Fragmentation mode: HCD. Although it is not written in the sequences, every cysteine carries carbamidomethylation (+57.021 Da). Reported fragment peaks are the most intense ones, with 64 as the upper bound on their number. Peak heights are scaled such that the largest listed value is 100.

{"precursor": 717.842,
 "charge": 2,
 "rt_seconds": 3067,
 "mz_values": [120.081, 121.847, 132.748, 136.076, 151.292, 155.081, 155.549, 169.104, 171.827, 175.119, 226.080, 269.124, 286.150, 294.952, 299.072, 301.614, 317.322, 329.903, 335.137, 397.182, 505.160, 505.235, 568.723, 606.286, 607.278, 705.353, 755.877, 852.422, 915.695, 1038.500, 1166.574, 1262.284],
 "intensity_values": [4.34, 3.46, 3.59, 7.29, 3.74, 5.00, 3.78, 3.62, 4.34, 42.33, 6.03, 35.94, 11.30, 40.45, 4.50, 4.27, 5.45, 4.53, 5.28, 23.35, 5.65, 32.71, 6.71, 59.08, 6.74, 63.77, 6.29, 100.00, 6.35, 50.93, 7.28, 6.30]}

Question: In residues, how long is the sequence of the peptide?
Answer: Peptide length = 13 residues.

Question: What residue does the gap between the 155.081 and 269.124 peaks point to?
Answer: A gap of 114.043 fits asparagine (N), residue mass 114.043.

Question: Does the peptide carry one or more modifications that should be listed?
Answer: Negative.

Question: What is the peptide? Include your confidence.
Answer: PGNQWFVTGSADR
Confidence in the match: 99%

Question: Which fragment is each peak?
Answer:
852.422 y8
705.353 y7
606.286 y6
1038.500 y9
175.119 y1
269.124 b3
505.235 y5
397.182 b4
155.081 b2
120.081 immonium F

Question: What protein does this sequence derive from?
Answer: Pleiotropic regulator 1 (PLRG1, O43660), residues 214 to 226.